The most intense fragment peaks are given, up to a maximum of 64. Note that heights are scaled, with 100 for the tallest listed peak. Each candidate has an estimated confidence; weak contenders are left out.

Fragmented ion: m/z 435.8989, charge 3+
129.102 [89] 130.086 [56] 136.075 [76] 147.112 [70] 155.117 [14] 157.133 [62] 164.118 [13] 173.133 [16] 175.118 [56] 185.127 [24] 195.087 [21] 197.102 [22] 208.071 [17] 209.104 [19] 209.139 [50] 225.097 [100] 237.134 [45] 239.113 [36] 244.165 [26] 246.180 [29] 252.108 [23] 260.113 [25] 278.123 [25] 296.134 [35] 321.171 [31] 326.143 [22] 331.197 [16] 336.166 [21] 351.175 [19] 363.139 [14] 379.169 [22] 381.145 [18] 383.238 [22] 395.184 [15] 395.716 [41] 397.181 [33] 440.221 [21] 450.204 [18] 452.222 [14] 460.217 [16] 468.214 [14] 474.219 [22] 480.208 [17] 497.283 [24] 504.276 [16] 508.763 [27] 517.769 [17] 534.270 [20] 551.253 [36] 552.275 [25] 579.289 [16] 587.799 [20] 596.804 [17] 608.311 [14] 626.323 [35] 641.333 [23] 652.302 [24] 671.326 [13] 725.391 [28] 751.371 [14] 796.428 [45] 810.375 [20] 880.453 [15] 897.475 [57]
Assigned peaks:
mz,ion
147.11,y1
246.18,y2
383.24,y3
497.28,y4
626.32,y5
725.39,y6
796.43,y7
897.48,y8
517.77,y9++
596.80,y11++
185.13,b2
129.10,y1-H2O
130.09,y1-NH3
608.31,y5-H2O
880.45,y8-NH3
508.76,y9-H2O++
552.28,y10-H2O++
587.80,y11-H2O++
157.13,a2
244.17,a3
278.12,internal-ASH-H2O
296.13,internal-ASH
326.14,internal-SHT
351.18,internal-NHV
397.18,internal-ASHT
Best candidate: LASHTAVENHVK
Confidence: confident
Other candidates: none
Modified residues: none; Chemical formula: C56H92N18O18; Theoretical neutral mass: 1304.6837 Da; Mass error: -6.8 ppm; Bonds covered: 11 of 11; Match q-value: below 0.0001; Protein: Ribose-5-phosphate isomerase (Rpia, P47968); Taxon: Mus musculus; Measured neutral mass: 1304.675 Da; Stretches of unproven order: none

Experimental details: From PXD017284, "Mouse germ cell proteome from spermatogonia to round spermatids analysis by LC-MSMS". The sample originates from Mus musculus. Sample conditions: material: male germ cells; fraction: fraction 1. Digested with trypsin. Note that the data were acquired on Q Exactive HF with HCD fragmentation.